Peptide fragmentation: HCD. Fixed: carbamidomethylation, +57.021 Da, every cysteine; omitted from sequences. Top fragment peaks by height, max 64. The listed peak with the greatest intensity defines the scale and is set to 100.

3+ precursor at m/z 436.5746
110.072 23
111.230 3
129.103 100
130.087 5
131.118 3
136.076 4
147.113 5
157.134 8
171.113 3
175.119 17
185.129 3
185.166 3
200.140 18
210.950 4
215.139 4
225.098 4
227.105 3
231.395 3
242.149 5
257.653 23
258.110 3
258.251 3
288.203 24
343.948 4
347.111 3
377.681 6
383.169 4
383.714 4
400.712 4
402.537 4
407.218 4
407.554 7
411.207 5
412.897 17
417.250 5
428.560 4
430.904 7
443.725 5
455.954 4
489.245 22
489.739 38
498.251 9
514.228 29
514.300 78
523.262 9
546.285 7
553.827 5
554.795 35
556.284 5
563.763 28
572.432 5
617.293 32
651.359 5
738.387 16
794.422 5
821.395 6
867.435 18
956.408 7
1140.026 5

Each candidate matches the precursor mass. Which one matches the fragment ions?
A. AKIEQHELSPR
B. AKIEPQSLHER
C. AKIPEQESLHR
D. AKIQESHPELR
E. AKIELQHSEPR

Pick D, AKIQESHPELR. Matched ions (b and y): 5 for A, 4 for B, 4 for C, 12 for D and 4 for E.

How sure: secure, 99%
Ions assigned: 514.300: y4, 489.739: y8-NH3^2, 554.795: y9^2, 288.203: y2, 110.072: H immonium, 257.653: y4^2, 489.245: y8-H2O^2, 867.435: y7, 200.140: b2, 412.897: y10^3, 175.119: y1, 738.387: y6, 498.251: y8^2, 430.904: precursor-NH3^3, 546.285: y9-NH3^2, 651.359: y5, 417.250: y3, 794.422: b7, 242.149: int IQ, 225.098: int SH, 227.105: int PE, 258.110: int QE